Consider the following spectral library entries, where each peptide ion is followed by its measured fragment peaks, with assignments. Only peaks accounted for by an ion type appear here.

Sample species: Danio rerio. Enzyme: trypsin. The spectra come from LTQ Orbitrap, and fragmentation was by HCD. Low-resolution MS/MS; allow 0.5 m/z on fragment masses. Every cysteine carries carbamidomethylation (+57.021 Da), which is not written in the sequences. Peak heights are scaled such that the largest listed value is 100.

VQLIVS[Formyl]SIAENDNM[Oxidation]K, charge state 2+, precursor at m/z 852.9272
[211.16, 14] = b2-NH3
[228.09, 100] = b2
[341.20, 76] = b3
[408.23, 9] = y3
[426.35, 10] = a4
[454.33, 22] = b4
[523.27, 9] = y4
[553.24, 8] = b5
[637.21, 12] = y5
[766.30, 23] = y6
[837.35, 29] = y7
[838.41, 11] = y7 isotope
[1037.52, 13] = y9
[1134.48, 11] = y10-H2O
[1152.57, 40] = y10
[1153.43, 16] = y10 isotope
[1251.51, 58] = y11
[1252.63, 33] = y11 isotope
[1364.56, 22] = y12
[1365.54, 15] = y12 isotope
[1477.65, 30] = y13
[1478.64, 14] = y13 isotope
Conf.: 0.85
Competing matches: VQLIVSS[Formyl]IAENDNM[Oxidation]K	0.05